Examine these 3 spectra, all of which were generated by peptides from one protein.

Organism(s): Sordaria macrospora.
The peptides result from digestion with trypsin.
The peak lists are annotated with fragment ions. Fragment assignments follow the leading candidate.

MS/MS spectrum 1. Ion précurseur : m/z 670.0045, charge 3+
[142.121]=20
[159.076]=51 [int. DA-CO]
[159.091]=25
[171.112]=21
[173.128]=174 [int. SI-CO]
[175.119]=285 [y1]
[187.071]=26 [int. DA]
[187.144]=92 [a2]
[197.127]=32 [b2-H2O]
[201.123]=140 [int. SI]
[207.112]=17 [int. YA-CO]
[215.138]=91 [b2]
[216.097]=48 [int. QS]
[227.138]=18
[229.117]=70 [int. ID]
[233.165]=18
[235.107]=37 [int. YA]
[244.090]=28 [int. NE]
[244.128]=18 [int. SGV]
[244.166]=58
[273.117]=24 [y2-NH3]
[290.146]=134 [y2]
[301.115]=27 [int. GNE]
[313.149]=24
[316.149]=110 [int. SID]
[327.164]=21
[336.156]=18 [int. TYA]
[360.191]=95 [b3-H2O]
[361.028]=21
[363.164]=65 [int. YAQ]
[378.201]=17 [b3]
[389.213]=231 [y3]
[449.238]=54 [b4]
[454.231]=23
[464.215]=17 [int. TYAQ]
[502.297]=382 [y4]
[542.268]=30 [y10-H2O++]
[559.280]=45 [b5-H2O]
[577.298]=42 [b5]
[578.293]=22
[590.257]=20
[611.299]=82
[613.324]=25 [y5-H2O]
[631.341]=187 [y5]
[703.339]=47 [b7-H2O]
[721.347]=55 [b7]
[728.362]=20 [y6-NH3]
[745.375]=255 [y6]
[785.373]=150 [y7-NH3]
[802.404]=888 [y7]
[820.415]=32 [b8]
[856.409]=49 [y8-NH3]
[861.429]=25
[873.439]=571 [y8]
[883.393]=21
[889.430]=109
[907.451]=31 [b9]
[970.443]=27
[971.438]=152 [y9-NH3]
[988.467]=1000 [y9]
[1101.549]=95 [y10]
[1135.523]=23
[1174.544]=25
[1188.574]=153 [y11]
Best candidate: LTYAQSGVSIDAGNELVDR
Reliability: 0.99
Alternatives: none

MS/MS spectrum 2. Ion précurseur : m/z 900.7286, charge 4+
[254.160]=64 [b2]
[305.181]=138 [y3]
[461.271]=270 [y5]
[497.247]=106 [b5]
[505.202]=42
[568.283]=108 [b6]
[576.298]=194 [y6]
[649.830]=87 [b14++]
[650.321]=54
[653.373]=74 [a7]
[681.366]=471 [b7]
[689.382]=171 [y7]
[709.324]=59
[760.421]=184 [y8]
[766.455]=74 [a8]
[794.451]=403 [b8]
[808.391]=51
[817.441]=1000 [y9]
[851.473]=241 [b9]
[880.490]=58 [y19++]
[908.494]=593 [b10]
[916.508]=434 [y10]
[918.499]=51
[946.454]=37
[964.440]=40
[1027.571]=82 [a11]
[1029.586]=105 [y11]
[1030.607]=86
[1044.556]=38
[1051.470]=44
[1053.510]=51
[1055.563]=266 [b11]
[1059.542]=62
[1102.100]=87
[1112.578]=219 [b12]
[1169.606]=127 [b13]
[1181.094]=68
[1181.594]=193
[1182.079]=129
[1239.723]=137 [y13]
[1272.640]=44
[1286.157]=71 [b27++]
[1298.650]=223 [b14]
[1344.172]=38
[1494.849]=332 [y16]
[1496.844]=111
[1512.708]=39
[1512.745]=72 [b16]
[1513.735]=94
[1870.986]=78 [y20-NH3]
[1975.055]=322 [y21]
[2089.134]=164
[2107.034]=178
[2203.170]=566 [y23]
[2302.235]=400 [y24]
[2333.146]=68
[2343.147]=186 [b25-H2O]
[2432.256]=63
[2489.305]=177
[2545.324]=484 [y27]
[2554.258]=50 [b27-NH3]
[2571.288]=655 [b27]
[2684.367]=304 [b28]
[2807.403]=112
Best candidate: RPGADAIIGGFGGEVDLSQAGHPSAPIIVGAIDGVGTK
Reliability: 0.99
Alternatives: none

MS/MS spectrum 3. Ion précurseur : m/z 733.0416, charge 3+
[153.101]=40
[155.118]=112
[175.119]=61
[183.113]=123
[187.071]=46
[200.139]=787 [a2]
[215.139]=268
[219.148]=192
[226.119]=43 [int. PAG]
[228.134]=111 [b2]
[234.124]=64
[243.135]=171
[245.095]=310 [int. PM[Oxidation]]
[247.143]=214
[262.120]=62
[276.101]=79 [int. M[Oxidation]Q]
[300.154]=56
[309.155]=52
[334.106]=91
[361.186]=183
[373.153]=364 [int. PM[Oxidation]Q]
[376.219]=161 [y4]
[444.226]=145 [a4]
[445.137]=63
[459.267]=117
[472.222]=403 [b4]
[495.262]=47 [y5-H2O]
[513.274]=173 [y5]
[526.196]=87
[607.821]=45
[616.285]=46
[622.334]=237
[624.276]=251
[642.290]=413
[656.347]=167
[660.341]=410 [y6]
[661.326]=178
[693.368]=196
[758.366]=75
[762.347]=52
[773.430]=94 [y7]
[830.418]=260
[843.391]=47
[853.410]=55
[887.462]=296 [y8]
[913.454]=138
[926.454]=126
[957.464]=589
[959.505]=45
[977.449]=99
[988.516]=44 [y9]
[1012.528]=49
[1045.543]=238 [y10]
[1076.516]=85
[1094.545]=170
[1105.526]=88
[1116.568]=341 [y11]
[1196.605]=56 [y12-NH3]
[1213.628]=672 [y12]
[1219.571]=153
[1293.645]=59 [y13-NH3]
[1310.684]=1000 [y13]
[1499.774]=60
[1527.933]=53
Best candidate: NIPM[Oxidation]QVSTPPAGTNIFHAGTK
Reliability: 0.99
Alternatives: none
Likely co-fragmented peptide: LEGEM[Oxidation]VDGAGFVM[Oxidation]HAYGLGGR (3+, m/z 733.34): y1 175.12, b2 243.14, b3 300.15, y5 459.27, y6 622.33, y7 693.37

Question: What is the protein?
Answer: Phosphoribosylglycinamide synthetase C-domain domain-containing protein (SMACR_02248, A0A8S8ZEJ9).

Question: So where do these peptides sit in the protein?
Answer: NIPMQVSTPPAGTNIFHAGTK (91-111), LTYAQSGVSIDAGNELVDR (174-192), RPGADAIIGGFGGEVDLSQAGHPSAPIIVGAIDGVGTK (202-239).

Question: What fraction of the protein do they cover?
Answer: 78 of 245 residues (32%).